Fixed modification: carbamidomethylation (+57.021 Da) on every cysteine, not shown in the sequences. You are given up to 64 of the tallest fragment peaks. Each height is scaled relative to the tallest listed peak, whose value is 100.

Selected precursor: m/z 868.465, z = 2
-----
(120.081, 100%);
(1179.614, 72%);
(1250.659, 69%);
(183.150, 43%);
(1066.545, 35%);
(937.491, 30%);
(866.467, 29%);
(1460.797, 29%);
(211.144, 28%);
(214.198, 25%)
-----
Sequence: GAFPIALEAFLNSVMR
Estimated confidence: high, 90%
Also possible: none close
Modifications: none
Elemental formula: C80H126N20O21S
Share of listed intensity explained: 95%
Cleavages seen: 6 of 15
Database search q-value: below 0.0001
Precursor neutral mass: 1734.915 Da
Fragment ions:
y7 866.467
y8 937.491
y9 1066.545
y10 1179.614
y11 1250.659
y13 1460.797
internal-PI-28 183.150
internal-PI 211.144
imm(F) 120.081

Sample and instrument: Species of origin: Microbacterium sp. The sample: strain: HG3. The enzyme used for digestion was trypsin. These spectra were measured on Q Exactive HF.